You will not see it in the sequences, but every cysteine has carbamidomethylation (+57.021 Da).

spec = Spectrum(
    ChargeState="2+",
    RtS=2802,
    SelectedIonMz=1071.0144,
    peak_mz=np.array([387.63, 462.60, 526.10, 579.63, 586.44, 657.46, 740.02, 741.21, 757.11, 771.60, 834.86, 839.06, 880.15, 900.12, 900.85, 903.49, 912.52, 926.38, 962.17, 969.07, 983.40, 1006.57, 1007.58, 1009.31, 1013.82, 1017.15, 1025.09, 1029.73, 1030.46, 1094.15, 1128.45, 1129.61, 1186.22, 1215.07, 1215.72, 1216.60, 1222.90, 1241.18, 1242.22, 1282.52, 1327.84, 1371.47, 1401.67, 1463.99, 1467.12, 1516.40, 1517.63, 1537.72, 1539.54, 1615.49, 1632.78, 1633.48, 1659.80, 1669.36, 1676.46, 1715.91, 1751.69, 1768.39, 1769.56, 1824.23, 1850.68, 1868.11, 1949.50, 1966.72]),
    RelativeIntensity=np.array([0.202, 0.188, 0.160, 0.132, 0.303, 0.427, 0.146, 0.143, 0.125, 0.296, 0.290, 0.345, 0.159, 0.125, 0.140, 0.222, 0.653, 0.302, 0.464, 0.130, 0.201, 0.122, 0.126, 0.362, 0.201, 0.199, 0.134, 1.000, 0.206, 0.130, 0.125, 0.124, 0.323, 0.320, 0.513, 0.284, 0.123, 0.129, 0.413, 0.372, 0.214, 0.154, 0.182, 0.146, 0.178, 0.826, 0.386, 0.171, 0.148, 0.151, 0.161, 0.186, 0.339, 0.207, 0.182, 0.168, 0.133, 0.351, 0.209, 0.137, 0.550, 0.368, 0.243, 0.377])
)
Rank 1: FAVFCN[Deamidated]GESVEENANVVVR
Confidence: almost certain
Other possibilities: n/a
Calculated mass: 2139.9895 Da
Error: +11.5 ppm
Cleavages seen: 12 of 18
Observed mass: 2140.014 Da
Peak assignments: 586.44: y5, 657.46: y6, 771.60: y7, 1029.73: y9, 1128.45: y10, 1215.72: y11, 1401.67: y13, 839.06: y15++, 912.52: y16++, 962.17: y17++, 926.38: b8, 1868.11: b17, 1966.72: b18, 903.49: y16-H2O++, 1537.72: b14-H2O, 1751.69: b16-NH3, 1216.60: y11 13C

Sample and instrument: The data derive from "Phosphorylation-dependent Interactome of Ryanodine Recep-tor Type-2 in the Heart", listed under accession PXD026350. In terms of species, the sample is from Mus musculus. Conditions of this sample: material: heart ventricle lysate. Digestion of the proteins employed trypsin. Precursors were fragmented using CID; instrument: LTQ Orbitrap Discovery. Fragment m/z values are accurate only to about 0.5.